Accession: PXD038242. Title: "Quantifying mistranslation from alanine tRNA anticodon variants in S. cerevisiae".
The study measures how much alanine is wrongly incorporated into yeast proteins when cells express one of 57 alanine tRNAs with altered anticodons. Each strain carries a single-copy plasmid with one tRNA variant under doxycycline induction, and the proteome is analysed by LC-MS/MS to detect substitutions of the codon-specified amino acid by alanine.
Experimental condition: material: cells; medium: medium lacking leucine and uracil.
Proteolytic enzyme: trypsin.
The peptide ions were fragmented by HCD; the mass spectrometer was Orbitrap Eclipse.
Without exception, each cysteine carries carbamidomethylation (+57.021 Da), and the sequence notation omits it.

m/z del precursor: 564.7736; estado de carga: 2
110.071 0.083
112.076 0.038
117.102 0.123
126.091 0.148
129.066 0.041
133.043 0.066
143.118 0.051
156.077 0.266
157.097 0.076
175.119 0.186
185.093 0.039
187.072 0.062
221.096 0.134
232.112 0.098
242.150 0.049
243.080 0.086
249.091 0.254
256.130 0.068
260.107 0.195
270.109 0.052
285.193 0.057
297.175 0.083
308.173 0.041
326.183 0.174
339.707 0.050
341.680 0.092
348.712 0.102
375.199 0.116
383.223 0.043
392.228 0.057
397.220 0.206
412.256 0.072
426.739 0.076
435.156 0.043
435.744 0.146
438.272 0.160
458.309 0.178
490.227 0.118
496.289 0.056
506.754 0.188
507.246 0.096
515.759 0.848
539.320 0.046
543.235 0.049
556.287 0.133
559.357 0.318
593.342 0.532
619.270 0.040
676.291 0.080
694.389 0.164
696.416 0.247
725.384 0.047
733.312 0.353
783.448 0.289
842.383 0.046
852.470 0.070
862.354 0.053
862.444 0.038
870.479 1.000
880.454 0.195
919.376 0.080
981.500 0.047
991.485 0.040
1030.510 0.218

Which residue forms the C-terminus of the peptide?
H = histidine.

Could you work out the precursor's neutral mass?
Neutral mass: 1127.533 Da; formula: (m/z − 1.00728) × 2.

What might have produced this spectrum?
M[+15.9949]TGETPVAK[+42.0106]H, confident

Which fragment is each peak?
imm(H) 110.071, imm(K(ac)-NH3) 126.091, imm(K(ac)) 143.118, y1 156.077, b2-CH4SO 185.093, a2 221.096, b2 249.091, y5++ 297.175, y2-H2O 308.173, y2 326.183, y3 397.220, b4 435.156, int(PVAK[+42.0106]) 438.272, y4 496.289, y5 593.342, y6 694.389, y8-H2O 862.444, y8 880.454, y9 981.500

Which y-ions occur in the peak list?
y1, y2, y3, y4, y5, y6, y8 and y9.

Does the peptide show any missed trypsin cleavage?
There are none.